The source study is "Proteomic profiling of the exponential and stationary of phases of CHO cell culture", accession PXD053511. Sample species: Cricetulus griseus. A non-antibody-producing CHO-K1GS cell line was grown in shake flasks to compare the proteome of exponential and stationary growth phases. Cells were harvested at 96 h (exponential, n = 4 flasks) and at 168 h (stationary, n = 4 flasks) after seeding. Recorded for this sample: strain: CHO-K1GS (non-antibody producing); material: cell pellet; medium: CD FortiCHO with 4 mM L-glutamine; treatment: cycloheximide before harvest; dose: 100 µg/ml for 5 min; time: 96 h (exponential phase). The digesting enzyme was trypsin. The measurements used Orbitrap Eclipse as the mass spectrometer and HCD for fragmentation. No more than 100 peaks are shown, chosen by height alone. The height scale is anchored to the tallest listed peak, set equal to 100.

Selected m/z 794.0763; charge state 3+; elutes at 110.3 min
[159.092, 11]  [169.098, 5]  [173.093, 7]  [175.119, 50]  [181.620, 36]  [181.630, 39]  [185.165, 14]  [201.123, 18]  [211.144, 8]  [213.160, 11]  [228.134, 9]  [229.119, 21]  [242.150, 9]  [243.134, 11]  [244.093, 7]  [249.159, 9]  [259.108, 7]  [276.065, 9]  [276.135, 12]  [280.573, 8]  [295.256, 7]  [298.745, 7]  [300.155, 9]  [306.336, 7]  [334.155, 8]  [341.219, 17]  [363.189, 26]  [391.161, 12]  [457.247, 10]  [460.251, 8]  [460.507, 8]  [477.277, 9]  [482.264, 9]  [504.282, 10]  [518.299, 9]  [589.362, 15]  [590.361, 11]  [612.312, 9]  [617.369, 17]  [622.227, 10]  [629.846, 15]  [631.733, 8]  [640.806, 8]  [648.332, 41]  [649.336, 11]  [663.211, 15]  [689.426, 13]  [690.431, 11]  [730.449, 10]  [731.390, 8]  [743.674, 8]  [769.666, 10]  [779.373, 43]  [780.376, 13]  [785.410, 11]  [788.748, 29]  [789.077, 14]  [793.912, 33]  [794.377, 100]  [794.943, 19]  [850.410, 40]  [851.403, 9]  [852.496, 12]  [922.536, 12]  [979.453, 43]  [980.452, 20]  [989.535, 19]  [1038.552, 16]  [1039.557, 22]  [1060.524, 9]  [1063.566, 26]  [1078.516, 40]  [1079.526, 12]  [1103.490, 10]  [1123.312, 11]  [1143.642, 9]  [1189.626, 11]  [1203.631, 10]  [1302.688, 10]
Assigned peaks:
| m/z | ion |
|---|---|
| 175.119 | y1 |
| 460.251 | y4 |
| 648.332 | y6 |
| 779.373 | y7 |
| 850.410 | y8 |
| 979.453 | y9 |
| 1078.516 | y10 |
| 213.160 | b2 |
| 341.219 | b3 |
| 504.282 | b4 |
| 617.369 | b5 |
| 730.449 | b6 |
| 1203.631 | b11 |
| 1302.688 | b12 |
| 185.165 | a2 |
| 300.155 | internal VEA |
| 518.299 | internal QYIL |
| 649.336 | y6 13C |
| 780.376 | y7 13C |
| 980.452 | y9 13C |
| 1079.526 | y10 13C |
Proposed peptides:
1) LVQYILGTEDAVVEAMSTDAVR [99%]
Precursor error: +3.3 ppm; Intensity explained: 34%; Cleavages seen: 13 of 21; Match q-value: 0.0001; Precursor neutral mass: 2379.207 Da; Order taken from the database: L1-V2, G7-A11, S17-T18, D19-V21